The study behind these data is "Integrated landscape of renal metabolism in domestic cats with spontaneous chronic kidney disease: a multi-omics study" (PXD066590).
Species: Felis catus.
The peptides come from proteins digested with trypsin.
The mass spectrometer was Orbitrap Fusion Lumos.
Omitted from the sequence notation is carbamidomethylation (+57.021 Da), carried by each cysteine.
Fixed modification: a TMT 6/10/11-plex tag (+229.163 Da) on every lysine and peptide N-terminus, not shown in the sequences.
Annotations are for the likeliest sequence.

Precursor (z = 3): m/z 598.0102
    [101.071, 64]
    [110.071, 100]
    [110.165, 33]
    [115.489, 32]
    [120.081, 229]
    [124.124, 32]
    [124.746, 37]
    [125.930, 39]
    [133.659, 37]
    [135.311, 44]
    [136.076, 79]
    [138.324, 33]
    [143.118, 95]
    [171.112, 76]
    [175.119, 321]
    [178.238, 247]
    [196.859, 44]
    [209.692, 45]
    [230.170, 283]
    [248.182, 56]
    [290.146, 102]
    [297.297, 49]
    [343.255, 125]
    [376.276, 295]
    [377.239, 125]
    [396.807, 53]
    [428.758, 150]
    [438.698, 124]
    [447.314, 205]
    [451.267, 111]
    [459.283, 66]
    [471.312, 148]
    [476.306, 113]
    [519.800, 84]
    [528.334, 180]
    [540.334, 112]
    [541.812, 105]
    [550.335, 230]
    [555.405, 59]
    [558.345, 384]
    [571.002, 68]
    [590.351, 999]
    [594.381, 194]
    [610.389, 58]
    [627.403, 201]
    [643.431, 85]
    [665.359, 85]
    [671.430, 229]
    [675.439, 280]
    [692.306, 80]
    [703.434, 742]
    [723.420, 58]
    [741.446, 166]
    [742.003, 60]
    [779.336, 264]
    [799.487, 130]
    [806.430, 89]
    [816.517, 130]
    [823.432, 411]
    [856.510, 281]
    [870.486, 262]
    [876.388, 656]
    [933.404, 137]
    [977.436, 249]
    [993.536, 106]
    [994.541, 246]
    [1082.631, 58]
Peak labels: 101.07 (immonium Q), 136.08 (immonium Y), 175.12 (y1+), 230.17 (tag ion), 343.26 (b1+), 451.27 (y3+), 471.31 (b2+), 540.33 (b3-H2O+), 550.34 (y4+), 558.35 (b3+), 643.43 (a4+), 665.36 (y5+), 671.43 (b4+), 799.49 (b5+), 823.43 (y7+), 856.51 (b6+), 993.54 (y9+)
Suggested sequence: LQSLQGIGTDVYLR
Confidence: 99%
Next best: nothing close
Mods: only the fixed ones
Chemical formula: C77[13C]4H135N20[15N]O24
Calculated monoisotopic mass: 1791.0093 Da
Bond coverage: 11 of 13
From protein: Protein-serine/threonine kinase (BCKDK, A0ABI7XQ68)
Species: Felis catus
Measured neutral mass: 1791.009 Da